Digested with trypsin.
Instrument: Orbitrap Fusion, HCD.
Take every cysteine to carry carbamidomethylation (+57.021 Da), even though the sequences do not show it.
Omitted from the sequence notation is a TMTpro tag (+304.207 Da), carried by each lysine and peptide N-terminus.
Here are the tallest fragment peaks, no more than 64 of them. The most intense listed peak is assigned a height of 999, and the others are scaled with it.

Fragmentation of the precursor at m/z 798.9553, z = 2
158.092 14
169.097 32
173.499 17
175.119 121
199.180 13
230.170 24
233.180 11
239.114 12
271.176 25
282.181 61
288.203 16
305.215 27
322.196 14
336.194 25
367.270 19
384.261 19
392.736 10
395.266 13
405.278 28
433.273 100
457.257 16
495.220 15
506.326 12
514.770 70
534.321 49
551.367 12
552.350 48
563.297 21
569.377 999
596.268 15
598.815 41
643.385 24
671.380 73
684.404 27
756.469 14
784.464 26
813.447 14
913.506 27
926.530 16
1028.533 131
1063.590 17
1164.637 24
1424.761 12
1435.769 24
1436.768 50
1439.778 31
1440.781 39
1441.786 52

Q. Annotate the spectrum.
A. 175.119 is y1, 288.203 is y2, 569.377 is y5, 684.404 is y6, 813.447 is y7, 926.530 is y8, 1063.590 is y9, 1164.637 is y10, 433.273 is b1, 534.321 is b2, 671.380 is b3, 784.464 is b4, 913.506 is b5, 457.257 is b5(2+), 1028.533 is b6, 514.770 is b6(2+), 563.297 is b7(2+), 598.815 is b8(2+), 158.092 is y1-17, 271.176 is y2-17, 384.261 is y3-17, 552.350 is y5-17, 405.278 is a1, 506.326 is a2, 643.385 is a3, 756.469 is a4, 169.097 is int(PA), 239.114 is int(TH), 282.181 is int(PAL), 395.266 is int(PALI), 495.220 is int(HIED), 305.215 is whole tag

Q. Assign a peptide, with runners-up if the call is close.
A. QTHIEDPALIR
P(correct): 99%
Competing matches: none found

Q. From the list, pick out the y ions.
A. y1, y2, y5, y6, y7, y8, y9 and y10.